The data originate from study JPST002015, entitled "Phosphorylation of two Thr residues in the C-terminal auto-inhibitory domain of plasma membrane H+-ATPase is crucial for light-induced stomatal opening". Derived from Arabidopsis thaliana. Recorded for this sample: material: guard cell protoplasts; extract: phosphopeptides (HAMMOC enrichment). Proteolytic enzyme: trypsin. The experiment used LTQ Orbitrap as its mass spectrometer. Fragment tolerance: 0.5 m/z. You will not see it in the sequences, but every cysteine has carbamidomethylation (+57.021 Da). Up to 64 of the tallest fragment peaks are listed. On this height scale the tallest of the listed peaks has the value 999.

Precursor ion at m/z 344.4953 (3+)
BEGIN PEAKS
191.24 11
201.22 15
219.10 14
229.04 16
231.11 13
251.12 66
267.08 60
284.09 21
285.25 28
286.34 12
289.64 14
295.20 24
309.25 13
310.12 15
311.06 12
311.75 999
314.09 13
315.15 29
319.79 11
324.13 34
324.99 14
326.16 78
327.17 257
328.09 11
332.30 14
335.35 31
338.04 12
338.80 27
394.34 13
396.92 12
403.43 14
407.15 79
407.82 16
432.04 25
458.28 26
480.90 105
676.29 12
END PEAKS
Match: AFHPPS(+79.97)PAK 99%
Chemical formula: C45H67N12O14P; Mass error: +0.3 ppm; Backbone bonds with an ion: 3 of 8
Peaks accounted for:
mz,ion
311.75,prec-H3PO4^3
480.90,y8^2
407.15,y7^2
315.15,y3
432.04,y8-H3PO4^2